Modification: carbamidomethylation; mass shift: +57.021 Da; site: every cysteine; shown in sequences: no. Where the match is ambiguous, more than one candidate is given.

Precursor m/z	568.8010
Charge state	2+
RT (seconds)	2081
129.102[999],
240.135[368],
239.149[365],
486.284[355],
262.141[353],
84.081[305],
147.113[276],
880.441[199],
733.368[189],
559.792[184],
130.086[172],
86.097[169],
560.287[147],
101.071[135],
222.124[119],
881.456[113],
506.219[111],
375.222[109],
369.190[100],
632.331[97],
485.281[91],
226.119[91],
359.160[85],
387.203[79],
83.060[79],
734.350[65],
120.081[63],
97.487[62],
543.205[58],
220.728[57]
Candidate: QKFTEQIDK
Conf.: high
Next best: none
Modified residues: none
Chemical formula: C50H81N13O17
Mass error: +0.1 ppm
Source protein: Methyltransferase (SP_1378, A0A0H2UQI1)
Position in protein: 342-350
Precursor neutral mass: 1135.587 Da
Order not fixed by the main ion series: Q1-K2, E5-Q6
Peaks accounted for:
* 84.081 = immonium K-NH3
* 86.097 = immonium L/I
* 101.071 = a1+
* 120.081 = immonium F
* 129.102 = y1-H2O+
* 130.086 = y1-NH3+
* 147.113 = y1+
* 239.149 = b2-H2O+
* 240.135 = b2-NH3+
* 262.141 = y2+
* 375.222 = y3+
* 387.203 = b3-NH3+
* 485.281 = y4-H2O+
* 559.792 = parent-H2O++
* 560.287 = parent-NH3++
* 632.331 = y5+
* 733.368 = y6+
* 880.441 = y7+

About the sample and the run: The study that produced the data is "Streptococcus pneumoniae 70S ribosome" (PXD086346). Biological source: Streptococcus pneumoniae TIGR4. The sample: strain: TIGR4; material: purified 70S ribosome; extract: in-gel trypsin digest, three gel slices. Proteins were digested with trypsin. Source instrument: Q Exactive HF.